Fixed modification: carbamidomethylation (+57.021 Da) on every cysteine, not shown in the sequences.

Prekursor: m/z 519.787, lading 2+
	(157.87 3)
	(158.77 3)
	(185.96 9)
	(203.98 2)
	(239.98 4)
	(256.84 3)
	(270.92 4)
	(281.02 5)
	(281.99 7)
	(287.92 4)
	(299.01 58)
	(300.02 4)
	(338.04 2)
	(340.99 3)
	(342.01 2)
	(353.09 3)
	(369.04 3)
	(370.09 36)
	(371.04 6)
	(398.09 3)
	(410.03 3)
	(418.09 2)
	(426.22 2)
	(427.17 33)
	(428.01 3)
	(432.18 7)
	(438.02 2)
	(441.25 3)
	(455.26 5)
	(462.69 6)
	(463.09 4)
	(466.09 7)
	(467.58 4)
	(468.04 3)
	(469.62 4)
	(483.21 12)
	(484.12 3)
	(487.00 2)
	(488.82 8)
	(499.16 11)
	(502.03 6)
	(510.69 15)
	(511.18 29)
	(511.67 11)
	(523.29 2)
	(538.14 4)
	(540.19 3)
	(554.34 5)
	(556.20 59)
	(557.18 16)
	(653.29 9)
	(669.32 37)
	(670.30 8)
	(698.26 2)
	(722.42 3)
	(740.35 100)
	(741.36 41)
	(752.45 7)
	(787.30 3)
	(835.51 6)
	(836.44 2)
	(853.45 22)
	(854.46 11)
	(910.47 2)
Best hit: NAIAIGGTHGK (99%)
PTMs: none; Elemental formula: C44H75N15O14; Theoretical neutral mass: 1037.5618 Da; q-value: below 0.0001; Measured neutral mass: 1037.559 Da; Order not fixed by the main ion series: G7-T8, G10-K11
Peak annotations: 185.96 (b2) | 203.98 (y2) | 281.02 (b3-H2O) | 281.99 (b3-NH3) | 299.01 (b3) | 353.09 (b4-NH3) | 370.09 (b4) | 371.04 (b4 isotope) | 427.17 (y9++) | 455.26 (a5) | 462.69 (y10++) | 466.09 (b5-NH3) | 483.21 (b5) | 484.12 (b5 isotope) | 499.16 (y5) | 510.69 (precursor-H2O++) | 523.29 (b6-NH3) | 538.14 (y6-H2O) | 540.19 (b6) | 556.20 (y6) | 557.18 (y6 isotope) | 669.32 (y7) | 698.26 (b8) | 740.35 (y8) | 741.36 (y8 isotope) | 853.45 (y9) | 854.46 (y9 isotope)

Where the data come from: The specimen is from Rhizobium cf. leguminosarum. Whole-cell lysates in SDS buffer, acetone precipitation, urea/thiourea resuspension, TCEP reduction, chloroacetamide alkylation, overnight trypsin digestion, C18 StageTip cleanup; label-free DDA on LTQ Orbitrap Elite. Sample details: material: whole cell lysate; treatment: sulfoquinovose. Proteins were cut into peptides with trypsin. The instrument was LTQ Orbitrap Elite, and the fragmentation method was CID. Fragments were measured at unit resolution, so match them within 0.5 m/z.